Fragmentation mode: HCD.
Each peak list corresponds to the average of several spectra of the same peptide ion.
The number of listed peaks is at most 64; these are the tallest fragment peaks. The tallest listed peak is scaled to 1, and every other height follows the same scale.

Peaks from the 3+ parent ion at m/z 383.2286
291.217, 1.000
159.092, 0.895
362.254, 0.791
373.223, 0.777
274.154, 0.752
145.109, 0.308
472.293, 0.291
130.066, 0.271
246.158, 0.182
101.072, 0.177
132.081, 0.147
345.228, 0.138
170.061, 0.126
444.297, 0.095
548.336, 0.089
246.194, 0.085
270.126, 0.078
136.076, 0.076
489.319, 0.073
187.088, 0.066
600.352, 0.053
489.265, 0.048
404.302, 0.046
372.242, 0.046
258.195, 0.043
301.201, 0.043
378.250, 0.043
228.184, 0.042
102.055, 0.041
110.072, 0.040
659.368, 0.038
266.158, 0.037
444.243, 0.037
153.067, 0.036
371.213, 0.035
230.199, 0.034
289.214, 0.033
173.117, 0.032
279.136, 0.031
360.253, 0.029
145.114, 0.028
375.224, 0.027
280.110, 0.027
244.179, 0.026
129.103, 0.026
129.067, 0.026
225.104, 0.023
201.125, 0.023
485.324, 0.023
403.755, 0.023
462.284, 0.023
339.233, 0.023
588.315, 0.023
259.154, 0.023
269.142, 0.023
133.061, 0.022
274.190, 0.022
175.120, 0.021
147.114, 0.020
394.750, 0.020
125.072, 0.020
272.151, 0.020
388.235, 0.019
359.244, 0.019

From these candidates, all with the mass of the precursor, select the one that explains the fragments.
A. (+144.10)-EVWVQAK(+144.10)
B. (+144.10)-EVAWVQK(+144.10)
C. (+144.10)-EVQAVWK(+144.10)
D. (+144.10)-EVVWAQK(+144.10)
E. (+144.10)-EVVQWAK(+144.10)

E: (+144.10)-EVVQWAK(+144.10). Matched b and y ions stand at 5 for A, 5 for B, 4 for C, 5 for D and 8 for E.

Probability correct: 0.99
Fragment annotation:
  101.07 Q immonium
  102.06 E immonium
  145.11 cleaved tag
  159.09 W immonium
  173.12 y2-NH3++
  246.16 a1
  266.16 y3-NH3++
  274.15 b1
  274.19 y1-NH3
  291.22 y1
  345.23 a2
  362.25 y2
  373.22 b2
  388.24 y5++
  444.30 a3
  472.29 b3
  548.34 y3
  600.35 b4
  659.37 y4-NH3